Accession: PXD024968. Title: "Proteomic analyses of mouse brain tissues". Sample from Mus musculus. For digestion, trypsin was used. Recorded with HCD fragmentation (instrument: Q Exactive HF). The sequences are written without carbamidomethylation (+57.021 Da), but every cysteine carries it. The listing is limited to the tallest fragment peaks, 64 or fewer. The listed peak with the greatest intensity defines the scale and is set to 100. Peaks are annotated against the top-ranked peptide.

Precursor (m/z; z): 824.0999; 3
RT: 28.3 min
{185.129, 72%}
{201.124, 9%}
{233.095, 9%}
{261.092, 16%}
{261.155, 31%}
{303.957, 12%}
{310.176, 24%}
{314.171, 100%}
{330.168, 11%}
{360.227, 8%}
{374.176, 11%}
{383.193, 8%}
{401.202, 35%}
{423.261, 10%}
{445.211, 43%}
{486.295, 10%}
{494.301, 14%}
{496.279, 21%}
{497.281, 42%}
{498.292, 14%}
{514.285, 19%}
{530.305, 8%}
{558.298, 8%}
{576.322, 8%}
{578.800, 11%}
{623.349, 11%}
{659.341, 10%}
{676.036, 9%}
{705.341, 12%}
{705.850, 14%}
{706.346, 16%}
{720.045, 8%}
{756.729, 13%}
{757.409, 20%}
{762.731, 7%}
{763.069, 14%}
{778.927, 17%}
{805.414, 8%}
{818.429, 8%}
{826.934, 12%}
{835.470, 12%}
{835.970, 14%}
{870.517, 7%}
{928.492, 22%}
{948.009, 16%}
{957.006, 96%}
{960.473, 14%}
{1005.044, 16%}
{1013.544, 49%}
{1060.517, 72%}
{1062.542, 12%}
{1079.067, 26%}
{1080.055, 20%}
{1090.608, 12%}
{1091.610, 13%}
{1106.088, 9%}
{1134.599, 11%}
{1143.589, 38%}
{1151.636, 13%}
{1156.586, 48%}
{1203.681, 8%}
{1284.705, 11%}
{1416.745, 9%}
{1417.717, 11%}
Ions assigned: [(261.16, "y2"), (360.23, "y3"), (497.28, "y4"), (960.47, "y8"), (1156.59, "y10"), (578.80, "y10^2"), (1284.71, "y11"), (778.93, "y14^2"), (835.47, "y15^2"), (928.49, "y17^2"), (957.01, "y18^2"), (1013.54, "y19^2"), (1079.07, "y20^2"), (1143.59, "y21^2"), (762.73, "y21^3"), (185.13, "b2"), (314.17, "b3"), (445.21, "b4"), (558.30, "b5"), (826.93, "y15-NH3^2"), (948.01, "y18-H2O^2"), (1005.04, "y19-NH3^2"), (1134.60, "y21-H2O^2"), (530.31, "a5"), (818.43, "parent-NH3^3"), (233.10, "internal-EM-CO"), (261.09, "internal-EM"), (374.18, "internal-IEM"), (763.07, "y21^3 13C"), (835.97, "y15^2 13C")]
Call: AIEMLGGELGSKKPVHPNDHVNK, 0.99
Mods: none | Elemental formula: C107H176N32O33S | Precursor error: -0.8 ppm | Matched intensity: 61% | Bonds covered: 13 of 22 | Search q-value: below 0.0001 | Protein match: Fumarate hydratase, mitochondrial (Fh, P97807) | Taxon: Mus musculus | Order not fixed by the main ion series: A1-I2, G7-E8, G10-K12, P14-V15, H16-D19, N22-K23